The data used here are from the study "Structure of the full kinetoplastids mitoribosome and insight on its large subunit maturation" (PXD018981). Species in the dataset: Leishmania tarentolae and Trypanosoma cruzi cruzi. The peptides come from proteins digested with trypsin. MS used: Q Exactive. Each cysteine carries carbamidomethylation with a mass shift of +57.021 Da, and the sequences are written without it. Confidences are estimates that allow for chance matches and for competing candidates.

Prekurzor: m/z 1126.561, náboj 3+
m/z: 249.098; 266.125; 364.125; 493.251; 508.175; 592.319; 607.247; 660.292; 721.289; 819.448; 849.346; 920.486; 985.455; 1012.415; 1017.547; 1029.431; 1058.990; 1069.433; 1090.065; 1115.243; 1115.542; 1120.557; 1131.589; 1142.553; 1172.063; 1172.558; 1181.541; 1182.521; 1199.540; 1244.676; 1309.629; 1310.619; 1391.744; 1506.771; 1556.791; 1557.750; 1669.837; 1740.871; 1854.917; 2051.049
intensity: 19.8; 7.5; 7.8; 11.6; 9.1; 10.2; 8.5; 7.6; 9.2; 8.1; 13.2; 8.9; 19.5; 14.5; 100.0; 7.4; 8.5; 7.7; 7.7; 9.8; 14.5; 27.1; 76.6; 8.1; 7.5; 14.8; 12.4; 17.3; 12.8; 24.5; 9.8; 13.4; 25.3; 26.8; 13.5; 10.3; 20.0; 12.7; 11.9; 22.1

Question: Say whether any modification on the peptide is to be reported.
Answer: No, there is none to report.

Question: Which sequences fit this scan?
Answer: QHDSGVNQYGLKPVNAYDFINPTNLVNFGR (almost certain)

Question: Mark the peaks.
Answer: 493.251 is y4; 592.319 is y5; 819.448 is y7; 920.486 is y8; 1017.547 is y9; 1131.589 is y10; 1244.676 is y11; 1391.744 is y12; 1506.771 is y13; 1669.837 is y14; 1740.871 is y15; 1854.917 is y16; 2051.049 is y18; 1090.065 is y19(2+); 1556.791 is y28(2+); 266.125 is b2; 1029.431 is b9; 1199.540 is b11; 249.098 is b2-17; 364.125 is b3-17; 508.175 is b5-17; 607.247 is b6-17; 721.289 is b7-17; 849.346 is b8-17; 1012.415 is b9-17; 1069.433 is b10-17; 1181.541 is b11-18; 1182.521 is b11-17; 1309.629 is b12-18; 1310.619 is b12-17; 985.455 is b18-17(2+); 1058.990 is b19-17(2+); 1115.542 is b20-17(2+); 1172.063 is b21-18(2+); 1172.558 is b21-17(2+); 1120.557 is prec-18(3+)

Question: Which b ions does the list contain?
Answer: b2, b9 and b11.